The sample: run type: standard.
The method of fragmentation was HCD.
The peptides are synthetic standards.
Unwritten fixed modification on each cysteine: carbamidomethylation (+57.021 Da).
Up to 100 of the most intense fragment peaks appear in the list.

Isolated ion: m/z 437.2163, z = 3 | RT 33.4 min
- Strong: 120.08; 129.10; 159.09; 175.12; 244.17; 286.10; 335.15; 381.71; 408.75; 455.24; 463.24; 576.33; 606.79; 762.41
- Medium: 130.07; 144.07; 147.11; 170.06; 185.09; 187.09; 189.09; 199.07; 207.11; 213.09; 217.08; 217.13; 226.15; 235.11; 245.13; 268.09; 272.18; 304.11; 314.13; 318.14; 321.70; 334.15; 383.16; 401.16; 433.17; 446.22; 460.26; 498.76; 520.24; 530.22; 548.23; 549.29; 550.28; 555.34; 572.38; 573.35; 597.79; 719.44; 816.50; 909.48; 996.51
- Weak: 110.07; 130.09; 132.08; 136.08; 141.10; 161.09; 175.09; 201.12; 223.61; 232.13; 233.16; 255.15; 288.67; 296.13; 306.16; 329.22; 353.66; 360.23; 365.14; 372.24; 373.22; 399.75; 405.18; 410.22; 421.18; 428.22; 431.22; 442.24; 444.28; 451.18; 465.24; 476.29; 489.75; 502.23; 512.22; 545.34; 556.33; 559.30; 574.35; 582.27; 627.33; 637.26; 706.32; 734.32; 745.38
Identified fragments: 463.24 (y3), 576.33 (y4), 762.41 (y5), 159.09 (Imm-W), 120.08 (Imm-F), 335.15 (y2), 606.79 (y9²⁺), 286.10 (internal DTS-H2O), 175.12 (y1), 455.24 (y6²⁺), 381.71 (y5²⁺), 185.09 (a2), 498.76 (y7²⁺), 909.48 (y6), 213.09 (b2), 549.29 (y8²⁺), 996.51 (y7), 189.09 (internal TS), 314.13 (b3), 207.11 (internal SF-CO), 520.24 (a5), 530.22 (b5-H2O), 548.23 (b5), 597.79 (y9-H2O²⁺), 334.15 (internal FW), 383.16 (b4-H2O), 217.08 (internal DT), 401.16 (b4), 446.22 (y3-NH3), 199.07 (internal DT-H2O), 304.11 (internal DTS), 235.11 (internal SF), 288.67 (y4²⁺), 306.16 (internal FW-CO), 706.32 (a6), 296.13 (b3-H2O), 223.61 (y3-NH3²⁺), 559.30 (y4-NH3), 745.38 (y5-NH3), 161.09 (internal TS-CO), 232.13 (y3²⁺), 489.75 (y7-H2O²⁺), 431.22 (p-H2O³⁺), 734.32 (b6), 451.18 (internal DTSF)
Best candidate: PDTSFWIKCR
Est. probability: 99%
Elemental formula: C59H88N16O16S
Precursor error: -1.1 ppm
Explained intensity: 66%
Bond coverage: 9 of 9
Precursor neutral mass: 1308.627 Da
Order not shown by the fragments: none